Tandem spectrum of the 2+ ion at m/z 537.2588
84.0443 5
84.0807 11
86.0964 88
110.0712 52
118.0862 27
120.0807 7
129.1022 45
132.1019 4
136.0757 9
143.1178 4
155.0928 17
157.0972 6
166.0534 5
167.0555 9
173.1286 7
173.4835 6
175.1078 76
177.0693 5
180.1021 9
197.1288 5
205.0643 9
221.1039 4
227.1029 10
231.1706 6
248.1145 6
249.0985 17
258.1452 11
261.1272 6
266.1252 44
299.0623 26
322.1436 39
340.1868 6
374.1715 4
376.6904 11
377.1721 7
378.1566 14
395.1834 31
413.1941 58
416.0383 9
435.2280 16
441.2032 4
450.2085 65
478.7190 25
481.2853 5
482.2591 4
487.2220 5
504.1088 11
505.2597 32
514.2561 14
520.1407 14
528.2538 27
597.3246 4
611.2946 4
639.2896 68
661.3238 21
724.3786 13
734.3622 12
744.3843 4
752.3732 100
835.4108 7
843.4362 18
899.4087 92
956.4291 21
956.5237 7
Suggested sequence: HQFPELM(+15.99)GV (99%)
Mods: oxidation on M7
Mass error: +1.8 ppm
Matched intensity: 79%
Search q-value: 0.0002
Precursor neutral mass: 1072.503 Da
Ion assignments:
84.0443 5 immonium E-18
84.0807 11 ?
86.0964 88 immonium L/I
110.0712 52 immonium H
118.0862 27 y(1)
120.0807 7 immonium F
129.1022 45 ?
132.1019 4 ?
136.0757 9 ?
143.1178 4 ?
155.0928 17 ?
157.0972 6 y(2)-18
166.0534 5 ?
167.0555 9 ?
173.1286 7 ?
173.4835 6 ?
175.1078 76 y(2)
177.0693 5 M(+15.99)G-28 internal
180.1021 9 ?
197.1288 5 ?
205.0643 9 M(+15.99)G internal
221.1039 4 ?
227.1029 10 PE internal
231.1706 6 ?
248.1145 6 b(2)-18
249.0985 17 b(2)-17
258.1452 11 y(3)-64
261.1272 6 LM(+15.99) internal
266.1252 44 b(2)
299.0623 26 ?
322.1436 39 y(3)
340.1868 6 PEL internal
374.1715 4 FPE internal
376.6904 11 b(6)(2+)
377.1721 7 ?
378.1566 14 ?
395.1834 31 b(3)-18
413.1941 58 b(3)
416.0383 9 ?
435.2280 16 y(4)
441.2032 4 b(7)-18(2+)
450.2085 65 b(7)(2+)
478.7190 25 b(8)(2+)
481.2853 5 ?
482.2591 4 ?
487.2220 5 PELM(+15.99) internal
504.1088 11 ?
505.2597 32 parent-64(2+)
514.2561 14 ?
520.1407 14 ?
528.2538 27 parent-18(2+)
597.3246 4 y(6)-64
611.2946 4 a(5)
639.2896 68 b(5)
661.3238 21 y(6)
724.3786 13 a(6)
734.3622 12 b(6)-18
744.3843 4 ?
752.3732 100 b(6)
835.4108 7 b(7)-64
843.4362 18 ?
899.4087 92 b(7)
956.4291 21 b(8)
956.5237 7 ?

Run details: The biological source of the sample is Homo sapiens. Experimental condition: run type: fraction series; strain: SK-N-MC expressing HLA-A*02:01; material: cells; health: Ewing sarcoma; treatment: interferon gamma; dose: 100 IU/mL; time: 24 h; extract: HLA class I peptides (bb7.2 immunoprecipitation); fraction: 5. Protease digestion: not performed. The fragmentation method was HCD, and the measurements were made on Orbitrap Fusion.